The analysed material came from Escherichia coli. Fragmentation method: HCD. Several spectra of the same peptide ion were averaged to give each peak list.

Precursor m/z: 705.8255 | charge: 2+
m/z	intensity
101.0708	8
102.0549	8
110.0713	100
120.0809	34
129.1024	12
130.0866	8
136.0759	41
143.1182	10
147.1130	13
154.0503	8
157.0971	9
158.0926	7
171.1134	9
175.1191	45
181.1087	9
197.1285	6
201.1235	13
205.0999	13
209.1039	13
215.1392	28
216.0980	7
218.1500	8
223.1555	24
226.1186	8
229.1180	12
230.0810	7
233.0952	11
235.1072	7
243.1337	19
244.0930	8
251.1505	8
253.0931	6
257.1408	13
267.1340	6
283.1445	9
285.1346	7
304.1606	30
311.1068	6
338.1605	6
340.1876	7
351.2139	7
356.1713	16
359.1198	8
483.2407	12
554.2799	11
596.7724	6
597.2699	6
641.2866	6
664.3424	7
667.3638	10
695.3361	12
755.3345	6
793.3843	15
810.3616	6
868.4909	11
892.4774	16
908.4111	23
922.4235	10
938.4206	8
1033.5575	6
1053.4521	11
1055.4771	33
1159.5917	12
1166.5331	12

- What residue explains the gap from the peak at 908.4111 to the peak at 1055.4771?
  The residue mass of phenylalanine (F) is 147.0684, which matches the gap of 147.0660.

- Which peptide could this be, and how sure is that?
  FAHFDENFVER
How sure: firm, 99%

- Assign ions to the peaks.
  175.12 y1, 304.16 y2, 664.34 y5, 793.38 y6, 908.41 y7, 1055.48 y8, 596.77 y9 2+, 356.17 b3, 158.09 y1-NH3, 338.16 b3-H2O, 359.12 int. DEN, 102.05 imm. E, 110.07 imm. H, 120.08 imm. F, 597.27 y9 2+ 13C

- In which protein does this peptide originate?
  HTH-type transcriptional regulator MalT (malT, P06993), residues 810 to 820.

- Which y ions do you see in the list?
  y1, y2, y5, y6, y7, y8 and y9.

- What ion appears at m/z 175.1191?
  You are looking at y1 at m/z 175.1191, which corresponds to the last residue (R), charge 1+.

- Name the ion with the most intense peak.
  The peak at m/z 110.0713 is imm. H: the immonium ion of histidine.